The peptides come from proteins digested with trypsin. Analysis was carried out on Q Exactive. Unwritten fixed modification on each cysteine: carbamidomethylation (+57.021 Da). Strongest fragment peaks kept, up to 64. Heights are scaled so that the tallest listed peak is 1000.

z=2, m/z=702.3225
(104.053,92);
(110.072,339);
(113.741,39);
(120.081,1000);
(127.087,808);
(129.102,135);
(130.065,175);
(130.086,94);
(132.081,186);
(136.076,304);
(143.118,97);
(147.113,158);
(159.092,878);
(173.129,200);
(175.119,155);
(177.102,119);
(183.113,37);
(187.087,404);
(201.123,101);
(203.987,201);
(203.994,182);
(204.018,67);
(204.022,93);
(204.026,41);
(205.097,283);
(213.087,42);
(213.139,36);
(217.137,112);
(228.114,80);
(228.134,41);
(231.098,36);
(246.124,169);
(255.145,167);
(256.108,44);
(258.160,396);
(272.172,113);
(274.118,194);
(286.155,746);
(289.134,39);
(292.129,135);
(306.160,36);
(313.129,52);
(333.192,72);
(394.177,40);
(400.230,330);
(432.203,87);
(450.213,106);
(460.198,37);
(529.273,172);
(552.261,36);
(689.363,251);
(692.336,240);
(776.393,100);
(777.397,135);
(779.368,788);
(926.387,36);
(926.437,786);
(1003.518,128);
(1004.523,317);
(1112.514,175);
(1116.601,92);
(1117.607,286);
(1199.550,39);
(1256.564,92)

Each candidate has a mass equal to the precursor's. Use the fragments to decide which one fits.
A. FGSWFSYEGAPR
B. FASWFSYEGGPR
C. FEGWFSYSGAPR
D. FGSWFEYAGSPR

Choice A (FGSWFSYEGAPR). Compare the matched b and y ions: 12 for A, 3 for B, 4 for C and 9 for D.

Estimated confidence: 0.99
Annotation:
120.08	F immonium
136.08	Y immonium
159.09	W immonium
175.12	y1
177.10	a2
187.09	b2-H2O
205.10	b2
255.15	y2-NH3
272.17	y2
274.12	b3-H2O
292.13	b3
400.23	y4
460.20	b4-H2O
529.27	y5
692.34	y6
779.37	y7
926.44	y8
1112.51	y9
1199.55	y10
1256.56	y11